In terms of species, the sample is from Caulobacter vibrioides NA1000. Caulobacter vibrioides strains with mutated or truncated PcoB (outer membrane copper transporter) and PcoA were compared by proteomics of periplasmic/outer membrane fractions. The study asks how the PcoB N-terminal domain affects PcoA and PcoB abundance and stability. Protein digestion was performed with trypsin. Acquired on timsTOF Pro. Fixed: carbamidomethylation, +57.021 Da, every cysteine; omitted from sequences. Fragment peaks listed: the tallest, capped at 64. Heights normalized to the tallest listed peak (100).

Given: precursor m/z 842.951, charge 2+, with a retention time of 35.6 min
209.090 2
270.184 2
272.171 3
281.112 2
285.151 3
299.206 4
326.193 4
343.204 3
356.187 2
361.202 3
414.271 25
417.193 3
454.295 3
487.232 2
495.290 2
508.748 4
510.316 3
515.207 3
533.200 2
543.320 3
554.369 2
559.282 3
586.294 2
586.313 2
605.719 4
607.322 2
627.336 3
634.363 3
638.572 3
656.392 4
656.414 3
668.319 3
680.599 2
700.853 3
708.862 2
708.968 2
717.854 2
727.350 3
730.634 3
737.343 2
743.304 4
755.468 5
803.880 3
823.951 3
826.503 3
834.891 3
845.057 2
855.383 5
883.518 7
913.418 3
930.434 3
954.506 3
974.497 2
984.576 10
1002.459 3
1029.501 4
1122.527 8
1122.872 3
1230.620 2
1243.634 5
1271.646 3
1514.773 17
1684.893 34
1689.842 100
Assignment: AVVGQMDTGAVLEPAVK
Reliability: confident
Modifications: none
Formula: C73H125N19O24S
Theoretical neutral mass: 1683.8866 Da
Intensity explained: 38%
Cleavages seen: 11 of 16
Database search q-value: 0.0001
Taxon: Caulobacter vibrioides
Measured neutral mass: 1683.887 Da
Fragment annotation: [(414.27, "y_4"), (543.32, "y_5"), (656.39, "y_6"), (755.47, "y_7"), (826.50, "y_8"), (883.52, "y_9"), (984.58, "y_10"), (1230.62, "y_12"), (1514.77, "y_15"), (270.18, "b_3"), (586.29, "b_6"), (930.43, "b_10"), (1029.50, "b_11"), (1271.65, "b_13"), (299.21, "y_3-H2O"), (607.32, "y_12-NH3^2+"), (913.42, "b_10-NH3"), (1243.63, "a_13"), (1684.89, "prec")]